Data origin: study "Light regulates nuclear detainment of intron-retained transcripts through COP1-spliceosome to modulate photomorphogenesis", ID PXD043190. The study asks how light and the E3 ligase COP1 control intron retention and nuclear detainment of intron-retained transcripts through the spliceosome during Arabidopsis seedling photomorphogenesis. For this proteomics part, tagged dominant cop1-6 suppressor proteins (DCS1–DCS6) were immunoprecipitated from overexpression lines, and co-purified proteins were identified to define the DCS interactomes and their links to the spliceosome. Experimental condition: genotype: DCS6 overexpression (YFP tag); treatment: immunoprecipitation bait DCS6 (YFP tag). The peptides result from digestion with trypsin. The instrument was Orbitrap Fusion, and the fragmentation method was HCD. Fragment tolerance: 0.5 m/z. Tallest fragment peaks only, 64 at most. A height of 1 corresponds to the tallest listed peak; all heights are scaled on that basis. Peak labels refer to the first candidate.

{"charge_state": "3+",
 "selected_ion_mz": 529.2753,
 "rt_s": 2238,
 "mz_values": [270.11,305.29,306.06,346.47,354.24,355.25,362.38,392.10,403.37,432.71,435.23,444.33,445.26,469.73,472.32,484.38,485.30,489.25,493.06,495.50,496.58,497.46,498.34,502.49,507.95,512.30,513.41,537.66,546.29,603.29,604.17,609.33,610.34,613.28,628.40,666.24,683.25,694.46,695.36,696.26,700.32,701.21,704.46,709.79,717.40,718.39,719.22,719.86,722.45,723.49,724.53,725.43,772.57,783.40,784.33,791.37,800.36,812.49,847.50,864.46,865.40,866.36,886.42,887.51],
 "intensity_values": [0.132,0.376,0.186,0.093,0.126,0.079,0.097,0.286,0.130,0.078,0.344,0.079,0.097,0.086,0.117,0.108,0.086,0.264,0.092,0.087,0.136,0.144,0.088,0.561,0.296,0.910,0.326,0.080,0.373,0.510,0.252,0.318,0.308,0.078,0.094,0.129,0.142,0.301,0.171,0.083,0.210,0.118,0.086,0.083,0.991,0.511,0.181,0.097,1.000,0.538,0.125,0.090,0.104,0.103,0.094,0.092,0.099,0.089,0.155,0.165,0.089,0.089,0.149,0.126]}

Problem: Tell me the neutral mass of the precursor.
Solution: 1584.804 Da, found by subtracting 1.00728 from the m/z and multiplying the difference by 3.

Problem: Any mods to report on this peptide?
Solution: Yes, modified as follows: oxidation on M7.

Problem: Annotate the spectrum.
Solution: 270.11 -> b2, 305.29 -> b5 2+, 432.71 -> y8 2+, 435.23 -> b7 2+, 489.25 -> y4, 512.30 -> b4, 513.41 -> b4 isotope, 546.29 -> y5, 603.29 -> y6, 604.17 -> y6 isotope, 609.33 -> b5, 704.46 -> b6-H2O, 717.40 -> y7, 718.39 -> y7 isotope, 722.45 -> b6, 723.49 -> b6 isotope, 864.46 -> y8, 865.40 -> y8 isotope

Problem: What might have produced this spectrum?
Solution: IRLEPLM(+15.99)NGGGQER
Chance of being right: 0.99